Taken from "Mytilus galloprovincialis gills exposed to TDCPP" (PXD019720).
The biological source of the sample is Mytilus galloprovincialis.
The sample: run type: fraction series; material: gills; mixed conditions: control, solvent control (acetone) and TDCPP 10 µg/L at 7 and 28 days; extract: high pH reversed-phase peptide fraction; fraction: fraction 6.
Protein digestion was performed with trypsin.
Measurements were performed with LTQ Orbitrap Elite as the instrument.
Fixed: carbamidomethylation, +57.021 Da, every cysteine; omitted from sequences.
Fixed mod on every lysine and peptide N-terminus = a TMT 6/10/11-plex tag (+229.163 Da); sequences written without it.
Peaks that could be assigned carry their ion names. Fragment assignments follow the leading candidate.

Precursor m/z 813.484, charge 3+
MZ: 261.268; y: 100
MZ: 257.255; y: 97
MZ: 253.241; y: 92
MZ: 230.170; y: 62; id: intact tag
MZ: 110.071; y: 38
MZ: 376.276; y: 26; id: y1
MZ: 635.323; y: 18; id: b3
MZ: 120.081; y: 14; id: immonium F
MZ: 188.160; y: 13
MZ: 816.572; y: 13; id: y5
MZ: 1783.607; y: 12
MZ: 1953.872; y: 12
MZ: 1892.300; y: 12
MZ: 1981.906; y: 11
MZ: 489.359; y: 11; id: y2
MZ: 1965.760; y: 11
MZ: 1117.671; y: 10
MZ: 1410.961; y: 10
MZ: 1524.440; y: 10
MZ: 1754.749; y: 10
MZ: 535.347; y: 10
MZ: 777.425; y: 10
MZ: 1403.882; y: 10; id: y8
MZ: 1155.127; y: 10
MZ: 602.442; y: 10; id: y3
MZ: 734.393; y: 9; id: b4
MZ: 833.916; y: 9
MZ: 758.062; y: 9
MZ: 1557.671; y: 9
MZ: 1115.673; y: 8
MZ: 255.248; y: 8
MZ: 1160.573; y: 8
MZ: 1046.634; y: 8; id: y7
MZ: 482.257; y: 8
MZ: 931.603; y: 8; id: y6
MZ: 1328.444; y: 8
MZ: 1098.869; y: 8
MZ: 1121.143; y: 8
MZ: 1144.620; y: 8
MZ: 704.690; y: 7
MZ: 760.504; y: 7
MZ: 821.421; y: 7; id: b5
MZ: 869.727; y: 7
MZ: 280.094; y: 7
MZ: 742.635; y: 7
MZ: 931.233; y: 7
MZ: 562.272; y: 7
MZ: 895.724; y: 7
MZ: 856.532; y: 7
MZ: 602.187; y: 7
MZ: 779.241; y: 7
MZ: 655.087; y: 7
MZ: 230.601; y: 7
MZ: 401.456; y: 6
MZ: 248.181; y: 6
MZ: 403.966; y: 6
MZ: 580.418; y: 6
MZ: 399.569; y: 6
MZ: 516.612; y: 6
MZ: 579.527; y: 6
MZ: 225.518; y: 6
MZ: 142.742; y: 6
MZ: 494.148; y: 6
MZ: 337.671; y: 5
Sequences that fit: {"FEEVSITKDDTLLIK": "90%"}
PTMs: only the fixed ones; Chemical formula: C103[13C]12H191N20[15N]3O33; Share of listed intensity explained: 21%; Cleavages seen: 10 of 14; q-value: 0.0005; Protein match: Chaperonin GroEL (MGAL_10B065034, A0A8B6GSX9); Location: 343-357; Protein's organism: Mytilus galloprovincialis; Precursor neutral mass: 2437.430 Da; Order taken from the database: F1-E3, I6-T7, T11-L12